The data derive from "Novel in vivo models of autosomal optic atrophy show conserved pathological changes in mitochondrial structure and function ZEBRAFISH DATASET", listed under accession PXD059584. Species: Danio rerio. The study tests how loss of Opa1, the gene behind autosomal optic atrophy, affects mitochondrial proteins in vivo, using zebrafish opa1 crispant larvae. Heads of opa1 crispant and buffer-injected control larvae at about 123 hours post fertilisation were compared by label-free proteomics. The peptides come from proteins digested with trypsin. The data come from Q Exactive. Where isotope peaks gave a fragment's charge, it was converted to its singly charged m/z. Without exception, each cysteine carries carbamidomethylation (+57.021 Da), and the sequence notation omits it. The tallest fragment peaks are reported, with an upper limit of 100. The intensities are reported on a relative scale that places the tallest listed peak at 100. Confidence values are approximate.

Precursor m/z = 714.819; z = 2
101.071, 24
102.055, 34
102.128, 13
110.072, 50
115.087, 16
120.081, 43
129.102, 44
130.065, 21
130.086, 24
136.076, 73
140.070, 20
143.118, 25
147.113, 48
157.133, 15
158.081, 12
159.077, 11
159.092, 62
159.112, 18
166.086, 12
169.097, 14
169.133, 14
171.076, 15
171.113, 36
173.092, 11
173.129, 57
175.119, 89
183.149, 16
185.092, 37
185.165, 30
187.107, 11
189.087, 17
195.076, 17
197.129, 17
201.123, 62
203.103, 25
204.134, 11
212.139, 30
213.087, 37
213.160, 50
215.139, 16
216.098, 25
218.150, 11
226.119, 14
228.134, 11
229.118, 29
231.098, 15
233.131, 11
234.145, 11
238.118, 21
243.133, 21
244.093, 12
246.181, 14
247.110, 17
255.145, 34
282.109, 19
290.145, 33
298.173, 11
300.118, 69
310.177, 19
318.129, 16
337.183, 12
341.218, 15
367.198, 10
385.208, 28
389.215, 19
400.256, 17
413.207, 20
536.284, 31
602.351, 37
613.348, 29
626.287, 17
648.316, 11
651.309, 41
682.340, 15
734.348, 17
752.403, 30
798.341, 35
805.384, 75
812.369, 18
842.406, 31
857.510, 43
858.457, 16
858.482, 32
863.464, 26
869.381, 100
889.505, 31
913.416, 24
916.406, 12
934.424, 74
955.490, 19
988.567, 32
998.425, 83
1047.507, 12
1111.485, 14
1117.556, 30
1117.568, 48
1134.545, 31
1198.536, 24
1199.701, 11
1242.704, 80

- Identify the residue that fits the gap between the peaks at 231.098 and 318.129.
  Taking the difference yields 87.031, in agreement with serine (S), residue mass 87.032.

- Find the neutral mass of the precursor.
  The neutral mass is 1427.623 Da, from (m/z − 1.00728) × 2.

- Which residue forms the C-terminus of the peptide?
  Arginine, R.

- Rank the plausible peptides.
  ETSLEAM(+15.99)DFVDR
Estimated probability: 99%
Could also be: none

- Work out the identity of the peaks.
  175.12 → y1 +R
290.15 → y2 +D
389.22 → y3 +V
536.28 → y4 +F
651.31 → y5 +D
798.34 → y6 +M(+15.99)
869.38 → y7 +A
998.43 → y8 +E
1198.54 → y10 +SL
231.10 → b2 +ET
318.13 → b3 +S
734.35 → y6-CH4SO
805.38 → y7-CH4SO
934.42 → y8-CH4SO
1047.51 → y9-CH4SO
1134.55 → y10-CH4SO
213.09 → b2-H2O
300.12 → b3-H2O
413.21 → b4-H2O
102.06 → a1
203.10 → a2
120.08 → F immonium

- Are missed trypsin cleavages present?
  No site was missed.

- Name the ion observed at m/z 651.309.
  Peak at m/z 651.309, assigned y5: the last 5 residues (DFVDR), charge 1+.